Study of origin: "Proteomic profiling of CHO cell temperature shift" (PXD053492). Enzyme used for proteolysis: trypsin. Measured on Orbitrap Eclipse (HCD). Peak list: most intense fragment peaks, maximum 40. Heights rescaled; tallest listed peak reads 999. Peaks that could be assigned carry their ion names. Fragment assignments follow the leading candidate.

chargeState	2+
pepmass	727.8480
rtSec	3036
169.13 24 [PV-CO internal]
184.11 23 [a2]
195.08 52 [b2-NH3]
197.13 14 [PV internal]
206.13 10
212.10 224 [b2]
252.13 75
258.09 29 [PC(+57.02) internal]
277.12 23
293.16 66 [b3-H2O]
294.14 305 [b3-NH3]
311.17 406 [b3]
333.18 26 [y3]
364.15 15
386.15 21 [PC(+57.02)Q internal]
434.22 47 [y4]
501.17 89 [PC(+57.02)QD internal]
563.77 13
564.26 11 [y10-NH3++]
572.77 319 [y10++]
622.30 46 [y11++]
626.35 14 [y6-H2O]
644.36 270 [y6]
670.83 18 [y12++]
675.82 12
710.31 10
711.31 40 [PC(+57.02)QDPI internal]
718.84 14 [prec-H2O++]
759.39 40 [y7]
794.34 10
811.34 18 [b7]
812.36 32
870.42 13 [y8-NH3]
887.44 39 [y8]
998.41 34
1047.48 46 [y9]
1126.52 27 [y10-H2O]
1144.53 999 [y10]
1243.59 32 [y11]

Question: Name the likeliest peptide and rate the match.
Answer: NPVPC(+57.02)QDPITGEK
Confidence: 99%

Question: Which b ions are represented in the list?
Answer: b2, b3 and b7.

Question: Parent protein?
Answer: Aldehyde dehydrogenase family 16 member A1 (Aldh16a1, G3I000), residues 55 to 67.

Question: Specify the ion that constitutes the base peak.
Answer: m/z 1144.53 is y10: the last 10 residues (PCQDPITGEK), charge 1+.

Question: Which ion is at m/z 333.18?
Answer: m/z 333.18, ion y3, the last 3 residues (GEK), charge 1+.